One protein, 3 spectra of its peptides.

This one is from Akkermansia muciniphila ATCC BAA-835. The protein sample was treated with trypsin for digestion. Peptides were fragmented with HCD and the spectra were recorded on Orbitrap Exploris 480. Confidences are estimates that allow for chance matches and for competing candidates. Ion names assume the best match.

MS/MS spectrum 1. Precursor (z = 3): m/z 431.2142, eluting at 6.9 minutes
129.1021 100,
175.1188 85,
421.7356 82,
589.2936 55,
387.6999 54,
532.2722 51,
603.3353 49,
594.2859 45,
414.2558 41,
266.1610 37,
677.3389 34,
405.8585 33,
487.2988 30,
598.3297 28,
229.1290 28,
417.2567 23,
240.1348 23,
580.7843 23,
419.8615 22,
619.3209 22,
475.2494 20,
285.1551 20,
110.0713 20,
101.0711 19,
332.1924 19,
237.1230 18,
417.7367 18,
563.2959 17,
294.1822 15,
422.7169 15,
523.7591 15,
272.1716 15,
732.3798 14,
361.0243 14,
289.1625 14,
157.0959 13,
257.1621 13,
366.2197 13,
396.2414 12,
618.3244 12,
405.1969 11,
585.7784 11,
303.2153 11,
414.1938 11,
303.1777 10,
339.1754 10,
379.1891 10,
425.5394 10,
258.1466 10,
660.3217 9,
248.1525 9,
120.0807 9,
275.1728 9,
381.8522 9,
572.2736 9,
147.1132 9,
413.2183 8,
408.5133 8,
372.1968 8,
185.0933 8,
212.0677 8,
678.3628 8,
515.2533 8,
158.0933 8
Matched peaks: 120.0807 [F immonium], 158.0933 [y1-17], 175.1188 [y1], 212.0677 [b2-17], 289.1625 [y2], 417.2567 [y3], 417.7367 [y6(2+)], 425.5394 [p-17(3+)], 475.2494 [y7(2+)], 523.7591 [y8-17(2+)], 532.2722 [y8(2+)], 580.7843 [y9-17(2+)], 589.2936 [y9(2+)], 678.3628 [y5]
Top candidate: NNNDRFNKNR [secure]

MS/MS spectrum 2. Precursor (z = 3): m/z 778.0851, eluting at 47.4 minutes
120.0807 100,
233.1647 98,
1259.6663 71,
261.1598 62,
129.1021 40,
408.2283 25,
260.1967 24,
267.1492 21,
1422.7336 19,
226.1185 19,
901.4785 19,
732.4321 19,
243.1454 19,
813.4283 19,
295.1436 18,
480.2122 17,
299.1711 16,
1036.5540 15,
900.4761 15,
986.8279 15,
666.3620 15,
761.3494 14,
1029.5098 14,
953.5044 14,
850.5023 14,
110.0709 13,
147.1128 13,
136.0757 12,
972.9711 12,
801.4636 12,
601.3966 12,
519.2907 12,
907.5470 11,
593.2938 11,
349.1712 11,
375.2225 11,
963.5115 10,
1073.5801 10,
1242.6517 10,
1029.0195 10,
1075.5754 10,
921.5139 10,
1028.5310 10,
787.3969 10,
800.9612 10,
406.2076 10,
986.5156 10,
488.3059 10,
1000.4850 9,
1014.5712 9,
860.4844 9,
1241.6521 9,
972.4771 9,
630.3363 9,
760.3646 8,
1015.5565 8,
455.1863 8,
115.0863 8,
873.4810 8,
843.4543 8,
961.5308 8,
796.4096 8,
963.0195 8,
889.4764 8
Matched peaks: 120.0807 [F immonium], 129.1021 [y1-18], 136.0757 [Y immonium], 147.1128 [y1], 233.1647 [a2], 243.1454 [b2-18], 260.1967 [y2], 261.1598 [b2], 267.1492 [internal FF-28], 295.1436 [internal FF], 375.2225 [y3], 406.2076 [internal NKY], 408.2283 [b3], 488.3059 [y4], 519.2907 [internal LNKY], 601.3966 [y5], 630.3363 [y11(2+)], 732.4321 [y6], 843.4543 [y7-17], 860.4844 [y7], 889.4764 [y15(2+)], 961.5308 [y8], 963.0195 [y16(2+)], 1028.5310 [b17-17(2+)], 1036.5540 [y17(2+)], 1073.5801 [b8], 1075.5754 [y9], 1241.6521 [y11-18], 1242.6517 [y11-17], 1259.6663 [y11], 1422.7336 [y12]
Top candidate: FLFFLNKYPSNTQMLLDLK [secure]

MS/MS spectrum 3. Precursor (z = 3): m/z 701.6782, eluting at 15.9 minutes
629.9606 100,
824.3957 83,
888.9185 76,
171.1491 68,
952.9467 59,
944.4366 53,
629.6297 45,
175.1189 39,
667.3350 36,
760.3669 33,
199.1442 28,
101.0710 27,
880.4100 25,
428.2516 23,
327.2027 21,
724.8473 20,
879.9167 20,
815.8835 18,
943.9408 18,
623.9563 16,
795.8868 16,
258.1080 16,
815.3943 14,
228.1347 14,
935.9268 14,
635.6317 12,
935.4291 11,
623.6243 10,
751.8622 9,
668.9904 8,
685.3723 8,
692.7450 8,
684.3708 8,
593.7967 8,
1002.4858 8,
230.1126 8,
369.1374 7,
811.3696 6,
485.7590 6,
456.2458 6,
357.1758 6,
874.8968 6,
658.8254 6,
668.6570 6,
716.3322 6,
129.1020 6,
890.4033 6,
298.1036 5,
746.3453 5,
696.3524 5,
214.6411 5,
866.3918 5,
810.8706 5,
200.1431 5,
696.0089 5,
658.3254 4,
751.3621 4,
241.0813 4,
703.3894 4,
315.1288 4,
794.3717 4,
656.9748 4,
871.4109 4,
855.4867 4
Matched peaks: 101.0710 [Q immonium], 171.1491 [a2], 175.1189 [y1], 199.1442 [b2], 214.6411 [y3(2+)], 228.1347 [internal VQ], 230.1126 [internal QE-28], 258.1080 [internal QE], 315.1288 [internal QEG], 327.2027 [b3], 357.1758 [internal VQE], 428.2516 [y7(2+)], 456.2458 [b4], 485.7590 [y8(2+)], 593.7967 [y10(2+)], 635.6317 [y17(3+)], 658.3254 [y11-18(2+)], 658.8254 [y11-17(2+)], 667.3350 [y11(2+)], 668.6570 [y18(3+)], 668.9904 [y18(3+) 13C], 696.0089 [p-17(3+)], 716.3322 [y12-17(2+)], 724.8473 [y12(2+)], 751.3621 [y13-18(2+)], 760.3669 [y13(2+)], 795.8868 [y14(2+)], 815.3943 [y15-18(2+)], 815.8835 [y15-17(2+)], 824.3957 [y15(2+)], 855.4867 [y7], 879.9167 [y16-18(2+)], 880.4100 [y16-17(2+)], 888.9185 [y16(2+)], 943.9408 [y17-18(2+)], 944.4366 [y17-17(2+)], 952.9467 [y17(2+)], 1002.4858 [y18(2+)]
Top candidate: VVQEGAADFSEDAAREPRR [secure]

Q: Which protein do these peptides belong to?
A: Transcription termination factor Rho (rho, B2UQ10).

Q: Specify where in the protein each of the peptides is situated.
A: VVQEGAADFSEDAAREPRR (208-226), NNNDRFNKNR (242-251), FLFFLNKYPSNTQMLLDLK (638-656).

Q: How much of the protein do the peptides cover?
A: In residues: 48 of 659, or 7%.